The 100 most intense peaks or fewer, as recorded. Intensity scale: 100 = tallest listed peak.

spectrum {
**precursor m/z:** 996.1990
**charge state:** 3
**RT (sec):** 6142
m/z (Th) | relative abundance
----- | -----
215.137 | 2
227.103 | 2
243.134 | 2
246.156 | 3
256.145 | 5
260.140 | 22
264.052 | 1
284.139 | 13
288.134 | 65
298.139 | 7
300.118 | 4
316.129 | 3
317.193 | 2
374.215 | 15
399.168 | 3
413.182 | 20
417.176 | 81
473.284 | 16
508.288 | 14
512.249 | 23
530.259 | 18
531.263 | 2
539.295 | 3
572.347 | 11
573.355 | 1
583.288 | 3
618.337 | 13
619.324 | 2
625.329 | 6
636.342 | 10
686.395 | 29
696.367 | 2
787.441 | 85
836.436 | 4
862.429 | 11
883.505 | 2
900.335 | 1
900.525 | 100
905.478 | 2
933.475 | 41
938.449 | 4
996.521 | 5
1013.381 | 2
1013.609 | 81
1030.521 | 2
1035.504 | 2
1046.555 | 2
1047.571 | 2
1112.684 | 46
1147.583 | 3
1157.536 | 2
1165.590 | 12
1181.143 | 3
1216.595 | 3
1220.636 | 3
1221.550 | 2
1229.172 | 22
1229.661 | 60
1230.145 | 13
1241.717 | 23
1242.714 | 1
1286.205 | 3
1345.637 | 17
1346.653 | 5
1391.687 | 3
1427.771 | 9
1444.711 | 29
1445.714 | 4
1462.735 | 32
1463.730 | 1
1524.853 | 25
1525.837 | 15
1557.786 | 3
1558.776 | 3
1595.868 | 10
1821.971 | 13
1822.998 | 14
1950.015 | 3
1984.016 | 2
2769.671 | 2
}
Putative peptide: TWELPPGQKQPEAPWEVILTNVVGAAR
Confidence in the match: very high, 99%
Theoretical neutral mass: 2985.5712 Da
Explained intensity: 77%
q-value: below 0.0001
Protein's organism: Sordaria macrospora
Neutral mass: 2985.575 Da
Residues the ladder does not order: T1-W2, P5-K9, P11-E12, P14-W15, A26-R27
Ion assignments: 246.156 = y2, 317.193 = y3, 374.215 = y4, 473.284 = y5, 572.347 = y6, 686.395 = y7, 787.441 = y8, 900.525 = y9, 1013.609 = y10, 1112.684 = y11, 1241.717 = y12, 1524.853 = y14, 1595.868 = y15, 1821.971 = y17, 1950.015 = y18, 1229.172 = y23++, 288.134 = b2, 417.176 = b3, 530.259 = b4, 1165.590 = b10, 1391.687 = b12, 1462.735 = b13, 883.505 = y9-NH3, 1220.636 = y23-NH3++, 399.168 = b3-H2O, 512.249 = b4-H2O, 1147.583 = b10-H2O, 1444.711 = b13-H2O, 1035.504 = b18-NH3++, 260.140 = a2, 215.137 = int LT, 227.103 = int PE, 243.134 = int EL, 256.145 = int PW-CO, 284.139 = int PW, 298.139 = int PEA, 316.129 = int WE, 413.182 = int PWE, 508.288 = int PPGQK, 539.295 = int PGQKQ, 625.329 = int PWEVI, 636.342 = int PPGQKQ, 531.263 = b4 isotope, 573.355 = y6 isotope, 1242.714 = y12 isotope, 1445.714 = b13-H2O isotope, 1463.730 = b13 isotope

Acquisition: The biological material was derived from Sordaria macrospora. The sample: strain: R19027 (wild type); genotype: wild type; genome: PRJNA391581; material: mycelium; time: 7 days; medium: BMM liquid medium; method: trypsin digestion, pH 8. The enzyme used for digestion was trypsin.